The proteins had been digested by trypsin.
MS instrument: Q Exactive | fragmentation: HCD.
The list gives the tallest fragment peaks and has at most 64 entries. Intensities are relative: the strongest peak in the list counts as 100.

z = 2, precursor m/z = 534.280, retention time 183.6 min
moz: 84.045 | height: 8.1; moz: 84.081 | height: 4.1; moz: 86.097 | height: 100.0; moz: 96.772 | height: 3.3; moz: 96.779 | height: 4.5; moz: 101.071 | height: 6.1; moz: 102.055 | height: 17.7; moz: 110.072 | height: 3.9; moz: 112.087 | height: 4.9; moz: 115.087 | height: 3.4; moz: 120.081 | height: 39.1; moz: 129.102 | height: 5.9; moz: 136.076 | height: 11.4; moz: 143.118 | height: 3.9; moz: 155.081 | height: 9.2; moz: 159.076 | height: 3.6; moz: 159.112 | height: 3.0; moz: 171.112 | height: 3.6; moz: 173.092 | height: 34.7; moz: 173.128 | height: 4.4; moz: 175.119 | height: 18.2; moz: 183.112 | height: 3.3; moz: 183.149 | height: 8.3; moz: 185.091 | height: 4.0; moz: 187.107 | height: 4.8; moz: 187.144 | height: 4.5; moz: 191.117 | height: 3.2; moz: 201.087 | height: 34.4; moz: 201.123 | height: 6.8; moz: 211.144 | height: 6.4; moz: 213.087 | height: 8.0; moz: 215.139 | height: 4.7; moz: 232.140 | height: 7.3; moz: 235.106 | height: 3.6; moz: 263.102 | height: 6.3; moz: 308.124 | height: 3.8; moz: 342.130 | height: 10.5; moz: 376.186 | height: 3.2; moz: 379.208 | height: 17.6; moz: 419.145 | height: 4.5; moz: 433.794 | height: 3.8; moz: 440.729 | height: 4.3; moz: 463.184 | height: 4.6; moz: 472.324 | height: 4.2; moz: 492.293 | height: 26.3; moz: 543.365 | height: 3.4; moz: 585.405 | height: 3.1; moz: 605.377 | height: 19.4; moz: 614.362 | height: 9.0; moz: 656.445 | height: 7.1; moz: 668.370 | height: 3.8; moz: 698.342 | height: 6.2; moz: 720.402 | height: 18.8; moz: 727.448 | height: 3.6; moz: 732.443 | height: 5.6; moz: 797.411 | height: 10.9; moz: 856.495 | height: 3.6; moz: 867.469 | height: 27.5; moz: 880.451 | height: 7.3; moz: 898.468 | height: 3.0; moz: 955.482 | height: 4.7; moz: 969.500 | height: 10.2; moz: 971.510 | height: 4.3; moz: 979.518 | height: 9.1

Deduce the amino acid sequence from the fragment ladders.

The precursor has m/z 534.280 and charge 2+, which gives a neutral mass of 1066.545 Da.

y ions, from the C-terminus, starting at water plus a proton (19.018):
y1 175.119: +156.101 = R
y2 232.140: +57.021 = G
y3 379.208: +147.068 = F
y4 492.293: +113.085 = L/I
y5 605.377: +113.084 = L/I
y6 720.402: +115.025 = D
y7 867.469: +147.067 = F
Intact peptide (MH+) less the final y ion: 200.08 = a gap that fits A + E (order open)

b series, read from the N-terminus, starting from a proton (1.007):
b2 201.087: +200.080 = a gap that fits A + E, or C + P (order open)
b4 463.184: +262.097 = a gap that fits D + F, or M + M (order open)

Sequence with mass gaps: <200.080>FDLLFGR. Each L may be isoleucine.

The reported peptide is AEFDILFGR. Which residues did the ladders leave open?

200.080 = AE (calculated 200.080)
Calculated mass 1066.545 Da; observed 1066.545 Da.

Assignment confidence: confident, 98%
Peak labels: 84.045 -> imm E-18, 86.097 -> imm L/I, 102.055 -> imm E, 112.087 -> imm R-17, 120.081 -> imm F, 173.092 -> a2, 175.119 -> y1, 201.087 -> b2, 232.140 -> y2, 235.106 -> internal FD-28, 263.102 -> internal FD, 376.186 -> internal FDI, 379.208 -> y3, 463.184 -> b4, 492.293 -> y4, 605.377 -> y5, 720.402 -> y6, 867.469 -> y7